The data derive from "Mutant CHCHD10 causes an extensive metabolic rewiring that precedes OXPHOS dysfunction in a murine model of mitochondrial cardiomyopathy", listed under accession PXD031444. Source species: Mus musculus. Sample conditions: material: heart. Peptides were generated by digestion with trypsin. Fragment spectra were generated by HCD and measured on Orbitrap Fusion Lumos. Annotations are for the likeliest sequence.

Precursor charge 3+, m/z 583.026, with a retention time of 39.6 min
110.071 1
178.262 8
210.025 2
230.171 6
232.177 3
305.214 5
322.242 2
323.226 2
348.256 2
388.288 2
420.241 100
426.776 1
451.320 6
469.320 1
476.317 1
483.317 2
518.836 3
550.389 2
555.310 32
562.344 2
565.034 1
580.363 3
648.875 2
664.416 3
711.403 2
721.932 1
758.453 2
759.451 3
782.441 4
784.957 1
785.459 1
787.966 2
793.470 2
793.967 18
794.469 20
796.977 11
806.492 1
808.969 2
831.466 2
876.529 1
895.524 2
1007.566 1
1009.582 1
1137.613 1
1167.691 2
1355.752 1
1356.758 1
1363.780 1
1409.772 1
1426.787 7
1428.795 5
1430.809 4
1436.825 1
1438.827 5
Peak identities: whole tag 305.214, b1+ 420.241, b2++ 426.776, y1+ 451.320, b3++ 483.317, b4++ 518.836, y2+ 580.363, b6++ 648.875, y6++ 664.416, y3+ 711.403, y4+ 782.441, y5+ 895.524
Top candidate: [TMTpro]-DK[TMTpro]IAMEK[TMTpro] (99%)
Modified residues: a TMTpro tag on the N-terminus, a TMTpro tag on K2 and a TMTpro tag on K7; Molecular formula: C59[13C]21H138N12[15N]6O21S